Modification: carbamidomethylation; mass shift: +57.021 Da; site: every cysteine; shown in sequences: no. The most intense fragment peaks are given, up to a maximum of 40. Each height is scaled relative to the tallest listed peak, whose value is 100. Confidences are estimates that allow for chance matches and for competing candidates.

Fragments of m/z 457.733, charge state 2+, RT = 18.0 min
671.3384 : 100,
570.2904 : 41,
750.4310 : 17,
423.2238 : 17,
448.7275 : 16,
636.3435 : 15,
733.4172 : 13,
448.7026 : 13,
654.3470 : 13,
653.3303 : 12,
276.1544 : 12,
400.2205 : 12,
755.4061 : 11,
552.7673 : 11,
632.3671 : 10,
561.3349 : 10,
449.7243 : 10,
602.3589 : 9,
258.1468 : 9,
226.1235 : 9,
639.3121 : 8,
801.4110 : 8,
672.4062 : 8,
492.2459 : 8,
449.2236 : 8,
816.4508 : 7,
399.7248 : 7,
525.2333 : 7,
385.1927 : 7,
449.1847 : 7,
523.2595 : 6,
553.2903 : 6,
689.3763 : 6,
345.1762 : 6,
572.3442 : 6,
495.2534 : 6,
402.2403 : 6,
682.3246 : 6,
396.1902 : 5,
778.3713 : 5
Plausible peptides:
1. DKTFFEK: 0.99
Intensity explained: 53% | Bond coverage: 5 of 6 | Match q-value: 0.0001 | Observed mass: 913.451 Da
Assigned peaks: y2-18 258.15 | y2 276.15 | b3 345.18 | internal-TFF 396.19 | y6(2+) 400.22 | y3 423.22 | parent-18(2+) 448.73 | parent-17(2+) 449.22 | b4 492.25 | internal-TFFE 525.23 | y4 570.29 | b5 639.31 | y5-18 653.33 | y5 671.34

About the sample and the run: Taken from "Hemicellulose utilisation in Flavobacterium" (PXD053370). Organism of origin: Flavobacterium sp. F52. Proteins were proteolysed with trypsin. The instrument used was Orbitrap Fusion.